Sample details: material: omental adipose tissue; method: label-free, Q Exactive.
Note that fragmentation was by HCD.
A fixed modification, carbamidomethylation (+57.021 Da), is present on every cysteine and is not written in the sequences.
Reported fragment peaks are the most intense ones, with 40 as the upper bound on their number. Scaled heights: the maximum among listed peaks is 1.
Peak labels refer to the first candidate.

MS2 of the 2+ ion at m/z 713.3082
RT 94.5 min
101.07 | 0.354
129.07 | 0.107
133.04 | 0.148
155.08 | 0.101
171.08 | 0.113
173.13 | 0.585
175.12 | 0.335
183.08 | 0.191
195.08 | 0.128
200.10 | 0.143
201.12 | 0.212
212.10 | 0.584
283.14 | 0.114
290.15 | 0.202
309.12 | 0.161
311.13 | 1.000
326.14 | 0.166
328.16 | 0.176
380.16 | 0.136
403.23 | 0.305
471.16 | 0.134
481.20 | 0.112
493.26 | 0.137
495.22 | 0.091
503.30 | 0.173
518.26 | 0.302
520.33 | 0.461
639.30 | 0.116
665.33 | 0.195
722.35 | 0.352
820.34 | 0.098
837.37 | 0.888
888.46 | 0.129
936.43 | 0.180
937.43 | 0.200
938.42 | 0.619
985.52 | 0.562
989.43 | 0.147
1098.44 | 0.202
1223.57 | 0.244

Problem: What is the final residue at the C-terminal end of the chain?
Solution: Arginine, i.e. R.

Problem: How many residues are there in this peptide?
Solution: A total of 12 residues.

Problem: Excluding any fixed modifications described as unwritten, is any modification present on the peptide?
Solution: Yes, namely deamidation on N6.

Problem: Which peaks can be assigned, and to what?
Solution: 101.07 a1 | 133.04 imm(C(cam)) | 175.12 y1 | 183.08 b2-NH3 | 200.10 b2 | 290.15 y2 | 311.13 b3-NH3 | 328.16 b3 | 403.23 y3 | 471.16 b4-NH3 | 518.26 y4 | 665.33 y5 | 722.35 y6 | 820.34 y7-NH3 | 837.37 y7 | 938.42 y8

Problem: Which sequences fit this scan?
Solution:
* QAQCTN[+0.9840]GFDLDR (0.99)

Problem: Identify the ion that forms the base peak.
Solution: m/z 311.13, ion b3-NH3, the first 3 residues (QAQ), charge 1+ after loss of ammonia.